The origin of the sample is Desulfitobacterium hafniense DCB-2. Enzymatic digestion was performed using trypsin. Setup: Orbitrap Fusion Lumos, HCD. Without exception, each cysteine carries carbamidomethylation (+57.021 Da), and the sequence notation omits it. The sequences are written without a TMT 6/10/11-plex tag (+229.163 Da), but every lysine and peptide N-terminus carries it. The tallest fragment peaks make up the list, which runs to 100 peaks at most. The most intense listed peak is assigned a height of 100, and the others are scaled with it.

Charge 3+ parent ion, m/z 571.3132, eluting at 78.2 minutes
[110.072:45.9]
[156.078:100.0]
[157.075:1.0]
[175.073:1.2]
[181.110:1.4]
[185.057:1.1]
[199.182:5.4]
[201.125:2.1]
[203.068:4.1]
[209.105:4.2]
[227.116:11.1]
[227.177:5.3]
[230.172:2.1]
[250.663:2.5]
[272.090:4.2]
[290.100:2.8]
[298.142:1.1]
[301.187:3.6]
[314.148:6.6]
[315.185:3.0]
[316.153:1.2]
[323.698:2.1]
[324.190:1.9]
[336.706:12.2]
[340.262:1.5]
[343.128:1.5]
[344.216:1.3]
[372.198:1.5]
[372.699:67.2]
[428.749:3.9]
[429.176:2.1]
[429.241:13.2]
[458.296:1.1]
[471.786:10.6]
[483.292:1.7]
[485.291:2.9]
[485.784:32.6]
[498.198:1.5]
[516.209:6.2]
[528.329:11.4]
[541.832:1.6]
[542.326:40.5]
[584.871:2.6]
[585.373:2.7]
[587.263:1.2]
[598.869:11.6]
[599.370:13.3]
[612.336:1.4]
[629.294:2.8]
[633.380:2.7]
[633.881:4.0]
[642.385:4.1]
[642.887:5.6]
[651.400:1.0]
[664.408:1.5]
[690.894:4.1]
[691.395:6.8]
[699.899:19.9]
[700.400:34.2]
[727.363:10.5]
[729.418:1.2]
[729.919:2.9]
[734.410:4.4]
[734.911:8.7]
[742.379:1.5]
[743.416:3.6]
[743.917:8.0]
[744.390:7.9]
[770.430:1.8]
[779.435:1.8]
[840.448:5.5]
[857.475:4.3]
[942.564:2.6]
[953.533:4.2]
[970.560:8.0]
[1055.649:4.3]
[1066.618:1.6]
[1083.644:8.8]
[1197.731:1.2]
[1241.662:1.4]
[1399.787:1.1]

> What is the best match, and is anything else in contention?
NREDILLISDSAH
Posterior probability: 0.99

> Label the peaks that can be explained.
* 156.078 = y1
* 372.699 = b4^2
* 110.072 = immonium H
* 542.326 = b7^2
* 485.784 = b6^2
* 699.899 = b10^2
* 599.370 = b8^2 M+1
* 429.241 = b5^2
* 598.869 = b8^2
* 227.116 = y2
* 727.363 = b4-NH3
* 1083.644 = b7
* 970.560 = b6
* 744.390 = b4
* 691.395 = b10-H2O^2 M+1
* 314.148 = y3
* 516.209 = y5
* 642.887 = b9^2 M+1
* 840.448 = b5-NH3
* 199.182 = internal IL-CO
* 227.177 = internal IL
* 734.410 = b11-H2O^2
* 857.475 = b5
* 1055.649 = a7
* 272.090 = internal SDS-H2O
* 209.105 = y2-H2O
* 953.533 = b6-NH3
* 203.068 = internal SD
* 642.385 = b9^2
* 690.894 = b10-H2O^2
* 633.881 = b9-H2O^2 M+1
* 743.416 = b11^2
* 315.185 = b3^2
* 629.294 = y6
* 290.100 = internal SDS
* 633.380 = b9-H2O^2
* 942.564 = a6
* 250.663 = b2^2
* 429.176 = y4
* 201.125 = internal IS
* 230.172 = tag ion
* 483.292 = b2-NH3
* 1066.618 = b7-NH3
* 742.379 = y7
* 340.262 = internal ILL
* 498.198 = y5-H2O
* 612.336 = b3-NH3
* 344.216 = b1
* 175.073 = internal SD-CO
* 316.153 = internal ISD
* 185.057 = internal SD-H2O
* 298.142 = internal ISD-H2O

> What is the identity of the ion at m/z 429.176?
m/z 429.176 is identified as y4, representing the last 4 residues (DSAH), charge 1+.

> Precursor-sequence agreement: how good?
The m/z should be 571.3107 in theory, so the error is +4.3 ppm.

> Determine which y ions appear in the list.
y1, y2, y3, y4, y5, y6 and y7.